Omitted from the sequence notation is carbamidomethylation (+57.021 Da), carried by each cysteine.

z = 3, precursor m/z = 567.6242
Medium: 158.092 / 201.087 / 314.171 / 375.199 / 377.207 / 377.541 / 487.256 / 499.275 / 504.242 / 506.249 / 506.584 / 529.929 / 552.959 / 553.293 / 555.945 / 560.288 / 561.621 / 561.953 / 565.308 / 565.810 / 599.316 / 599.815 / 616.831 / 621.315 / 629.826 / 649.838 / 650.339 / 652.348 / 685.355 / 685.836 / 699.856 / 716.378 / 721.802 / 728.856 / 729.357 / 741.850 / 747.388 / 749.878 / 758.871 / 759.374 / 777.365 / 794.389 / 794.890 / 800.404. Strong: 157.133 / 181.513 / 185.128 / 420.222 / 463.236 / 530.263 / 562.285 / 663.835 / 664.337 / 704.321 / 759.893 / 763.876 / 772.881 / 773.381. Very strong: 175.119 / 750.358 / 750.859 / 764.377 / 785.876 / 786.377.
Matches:
- LAEEERLRAEEAER (prob. 99%)
Molecular formula: C69H117N23O27
Calculated mass: 1699.8489 Da
Cleavages seen: 10 of 13
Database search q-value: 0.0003
Observed mass: 1699.851 Da
Peaks accounted for:
157.133,a2
158.092,y1-NH3
175.119,y1
185.128,b2
201.087,internal AE
314.171,b3
375.199,y3
463.236,y11+++
487.256,y8++
499.275,b8++
504.242,y4
506.249,y12+++
506.584,y12+++ isotope
529.929,y13+++
561.621,prec-H2O+++
561.953,prec-NH3+++
562.285,prec-NH3+++ isotope
565.308,y9++
599.316,b10++
599.815,b10++ isotope
621.315,y10-NH3++
629.826,y10++
663.835,b11++
664.337,b11++ isotope
685.836,y11-NH3++
704.321,y6
750.358,y12-NH3++
750.859,y12-NH3++ isotope
758.871,y12++
763.876,b13++
764.377,b13++ isotope
785.876,y13-NH3++
786.377,y13-NH3++ isotope
794.389,y13++
794.890,y13++ isotope

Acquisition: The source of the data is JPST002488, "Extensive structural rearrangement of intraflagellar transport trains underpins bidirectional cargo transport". Source organism: Chlamydomonas reinhardtii. Conditions of this sample: strain: CC-4422 (dhc1b-3, mt+); genotype: dhc1b-3 temperature-sensitive dynein-2 heavy chain mutant; material: cilia; treatment: 34 °C for 10 hours, in situ DSSO cross-linking; medium: Tris-acetate-phosphate (TAP); extract: DSSO cross-linked peptides, size exclusion chromatography fraction; fraction: SEC B12. Digestion of the proteins employed trypsin. Spectra were acquired on Orbitrap Eclipse.